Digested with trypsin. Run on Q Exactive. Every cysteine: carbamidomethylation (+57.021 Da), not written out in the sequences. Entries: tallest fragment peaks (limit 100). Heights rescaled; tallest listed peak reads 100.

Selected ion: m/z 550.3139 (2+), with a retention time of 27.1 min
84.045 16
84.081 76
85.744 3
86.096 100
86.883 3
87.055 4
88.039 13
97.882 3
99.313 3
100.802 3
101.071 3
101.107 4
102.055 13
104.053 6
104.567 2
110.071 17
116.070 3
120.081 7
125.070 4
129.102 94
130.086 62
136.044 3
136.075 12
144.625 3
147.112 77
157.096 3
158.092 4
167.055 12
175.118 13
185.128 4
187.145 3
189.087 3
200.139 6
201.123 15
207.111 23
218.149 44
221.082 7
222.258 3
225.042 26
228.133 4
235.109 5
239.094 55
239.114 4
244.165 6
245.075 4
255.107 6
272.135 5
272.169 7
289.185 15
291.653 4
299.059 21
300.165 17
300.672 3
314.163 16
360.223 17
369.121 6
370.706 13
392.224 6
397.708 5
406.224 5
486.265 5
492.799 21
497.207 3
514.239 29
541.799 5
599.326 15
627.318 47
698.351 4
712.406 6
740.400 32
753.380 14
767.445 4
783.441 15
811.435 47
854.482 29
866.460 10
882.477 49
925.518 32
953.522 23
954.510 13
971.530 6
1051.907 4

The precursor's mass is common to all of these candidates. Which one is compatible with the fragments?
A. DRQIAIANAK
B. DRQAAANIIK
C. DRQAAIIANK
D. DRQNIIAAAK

DRQNIIAAAK, choice D. Matched fragment ions of the b and y series: 6 for A, 4 for B, 4 for C and 15 for D.

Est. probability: 0.99
Peak labels: Imm-Q-NH3 84.05, Imm-K-NH3 84.08, Imm-L/I 86.10, Imm-N 87.06, a1 88.04, Imm-Q 101.07, Imm-K 101.11, y1-H2O 129.10, y1-NH3 130.09, y1 147.11, internal-IA 185.13, y2-H2O 200.14, y2-NH3 201.12, y2 218.15, internal-NI 228.13, b2-NH3 255.11, b2 272.14, y3 289.19, b5(2+) 314.16, y4 360.22, b6(2+) 370.71, b7-NH3(2+) 397.71, b7(2+) 406.22, y9(2+) 492.80, b4-NH3 497.21, b4 514.24, precursor-NH3(2+) 541.80, a5 599.33, b5 627.32, a6 712.41, b6 740.40, a7 783.44, b7 811.44, a8 854.48, b8 882.48, a9 925.52, b9 953.52